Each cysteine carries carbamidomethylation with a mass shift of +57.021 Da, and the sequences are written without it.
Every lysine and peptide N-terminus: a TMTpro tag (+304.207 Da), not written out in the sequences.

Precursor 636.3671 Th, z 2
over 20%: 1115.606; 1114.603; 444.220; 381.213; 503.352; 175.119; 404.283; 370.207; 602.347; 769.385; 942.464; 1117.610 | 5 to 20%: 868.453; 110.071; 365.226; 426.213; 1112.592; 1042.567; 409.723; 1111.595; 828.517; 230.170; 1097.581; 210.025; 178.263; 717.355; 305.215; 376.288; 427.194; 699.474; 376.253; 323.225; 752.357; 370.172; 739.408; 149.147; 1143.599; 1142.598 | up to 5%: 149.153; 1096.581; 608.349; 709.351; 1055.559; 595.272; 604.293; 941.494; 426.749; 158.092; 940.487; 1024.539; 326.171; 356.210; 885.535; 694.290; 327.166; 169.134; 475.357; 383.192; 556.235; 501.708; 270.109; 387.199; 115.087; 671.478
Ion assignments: 175.119 (y1), 387.199 (y3), 444.220 (y4), 769.385 (y7), 868.453 (y8), 404.283 (b1), 503.352 (b2), 699.474 (b4), 828.517 (b5), 885.535 (b6), 158.092 (y1-NH3), 370.172 (y3-NH3), 426.213 (y4-H2O), 427.194 (y4-NH3), 556.235 (y5-NH3), 752.357 (y7-NH3), 376.288 (a1), 475.357 (a2), 671.478 (a4), 270.109 (GPD internal), 326.171 (PVE internal), 383.192 (PVEG internal), 595.272 (PVEGPD internal), 305.215 (tag ion)
First choice: VVPVEGPDR
Certainty: 99%
Modified residues: only the fixed ones
Molecular formula: C50[13C]7H95N13[15N]2O17
Calculated monoisotopic mass: 1270.7206 Da
Precursor error: -0.7 ppm
Share of listed intensity explained: 35%
Cleavages seen: 6 of 8
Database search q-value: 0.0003
Precursor neutral mass: 1270.720 Da

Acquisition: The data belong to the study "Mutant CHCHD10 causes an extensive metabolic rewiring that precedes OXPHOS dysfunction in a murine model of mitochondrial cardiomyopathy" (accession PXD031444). Origin (species): Mus musculus. Digested with trypsin. Instrument and fragmentation method: Orbitrap Fusion Lumos, HCD.